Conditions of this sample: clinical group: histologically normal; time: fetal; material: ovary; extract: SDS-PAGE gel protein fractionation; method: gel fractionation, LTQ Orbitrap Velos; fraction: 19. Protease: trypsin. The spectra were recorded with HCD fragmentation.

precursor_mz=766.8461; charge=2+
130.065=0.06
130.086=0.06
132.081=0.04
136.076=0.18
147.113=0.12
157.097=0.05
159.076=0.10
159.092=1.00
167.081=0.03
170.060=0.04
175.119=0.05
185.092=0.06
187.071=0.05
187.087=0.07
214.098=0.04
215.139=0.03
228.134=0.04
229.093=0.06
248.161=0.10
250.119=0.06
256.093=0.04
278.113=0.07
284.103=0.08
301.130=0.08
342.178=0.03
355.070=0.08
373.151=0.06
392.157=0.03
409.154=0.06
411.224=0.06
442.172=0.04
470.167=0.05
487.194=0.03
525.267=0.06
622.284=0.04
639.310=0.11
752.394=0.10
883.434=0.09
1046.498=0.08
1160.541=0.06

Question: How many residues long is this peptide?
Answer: Peptide length = 12 residues.

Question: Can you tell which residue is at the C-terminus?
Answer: Lysine (K)

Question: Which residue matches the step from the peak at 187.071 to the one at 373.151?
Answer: Subtraction gives 186.080, which matches the residue mass of tryptophan (W) (186.079).

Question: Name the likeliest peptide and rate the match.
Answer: N[Deamidated]AWNYMLNNYTK, almost certain, 99%

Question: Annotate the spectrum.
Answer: [(130.086, "y1-NH3"), (136.076, "imm. Y"), (147.113, "y1"), (159.076, "a2"), (159.092, "imm. W"), (187.071, "b2"), (228.134, "internal LN"), (229.093, "internal NN"), (248.161, "y2"), (250.119, "internal NY-CO"), (278.113, "internal NY"), (301.130, "internal WN"), (342.178, "internal LNN"), (373.151, "b3"), (392.157, "internal NNY"), (409.154, "internal NYM"), (411.224, "y3"), (470.167, "b4-NH3"), (487.194, "b4"), (525.267, "y4"), (622.284, "y5-NH3"), (639.310, "y5"), (752.394, "y6"), (883.434, "y7"), (1046.498, "y8"), (1160.541, "y9")]

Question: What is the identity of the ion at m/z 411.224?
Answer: That peak, m/z 411.224, is y3: the last 3 residues (YTK), charge 1+.

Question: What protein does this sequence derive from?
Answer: Methylsterol monooxygenase 1 (MSMO1, Q15800), residues 35 to 46.